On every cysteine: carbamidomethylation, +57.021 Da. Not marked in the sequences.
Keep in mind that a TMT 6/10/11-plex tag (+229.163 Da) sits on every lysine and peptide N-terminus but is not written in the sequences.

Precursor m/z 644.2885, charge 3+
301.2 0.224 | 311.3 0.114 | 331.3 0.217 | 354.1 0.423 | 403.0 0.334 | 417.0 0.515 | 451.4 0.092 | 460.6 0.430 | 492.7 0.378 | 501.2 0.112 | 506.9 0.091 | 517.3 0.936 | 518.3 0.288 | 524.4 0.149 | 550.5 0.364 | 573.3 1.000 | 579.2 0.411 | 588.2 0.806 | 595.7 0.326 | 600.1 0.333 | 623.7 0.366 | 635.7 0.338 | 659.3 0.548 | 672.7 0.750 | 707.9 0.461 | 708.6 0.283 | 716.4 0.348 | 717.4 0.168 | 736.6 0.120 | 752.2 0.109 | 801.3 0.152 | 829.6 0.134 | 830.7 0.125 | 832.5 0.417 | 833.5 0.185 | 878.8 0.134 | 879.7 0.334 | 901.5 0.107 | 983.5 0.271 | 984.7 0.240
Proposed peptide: APGS[Phospho]PLSS[Phospho]EGAAGEGVR
Estimated probability: 70%
Other candidates: APGS[Phospho]PLS[Phospho]SEGAAGEGVR (25%)
Protein match: CapZ-interacting protein (RCSD1, Q6JBY9) | Residues: 213-229
Fragment matches (top candidate):
301.2 0.224 (b1) | 311.3 0.114 (none) | 331.3 0.217 (y3) | 354.1 0.423 (none) | 403.0 0.334 (none) | 417.0 0.515 (none) | 451.4 0.092 (none) | 460.6 0.430 (none) | 492.7 0.378 (none) | 501.2 0.112 (y11-H3PO4(2+)) | 506.9 0.091 (y10(2+)) | 517.3 0.936 (y5) | 518.3 0.288 (y5 M+1) | 524.4 0.149 (b4-H3PO4) | 550.5 0.364 (y11(2+)) | 573.3 1.000 (none) | 579.2 0.411 (none) | 588.2 0.806 (y6) | 595.7 0.326 (none) | 600.1 0.333 (none) | 623.7 0.366 (none) | 635.7 0.338 (none) | 659.3 0.548 (y7) | 672.7 0.750 (b11(2+)) | 707.9 0.461 (b12(2+)) | 708.6 0.283 (none) | 716.4 0.348 (y8) | 717.4 0.168 (y8 M+1) | 736.6 0.120 (b13(2+)) | 752.2 0.109 (b14-H3PO4(2+)) | 801.3 0.152 (b14(2+)) | 829.6 0.134 (b15(2+)) | 830.7 0.125 (none) | 832.5 0.417 (b6) | 833.5 0.185 (b6 M+1) | 878.8 0.134 (b16(2+)) | 879.7 0.334 (none) | 901.5 0.107 (b7-H2O) | 983.5 0.271 (none) | 984.7 0.240 (none)

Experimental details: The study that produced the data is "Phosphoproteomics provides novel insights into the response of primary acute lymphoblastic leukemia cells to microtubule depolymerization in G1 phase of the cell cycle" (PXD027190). The sample material stems from Homo sapiens. The sample: strain: ALL-5 primary acute lymphoblastic leukemia cells; material: cells (G1 phase, elutriated); health: acute lymphoblastic leukemia; medium: Iscove's Modified Dulbecco's Medium with supplements; extract: phosphopeptide enriched (TiO2 and Fe-NTA). Cleaved with trypsin. MS used: Orbitrap Fusion Lumos. MS2 resolution: low (0.5 m/z tolerance).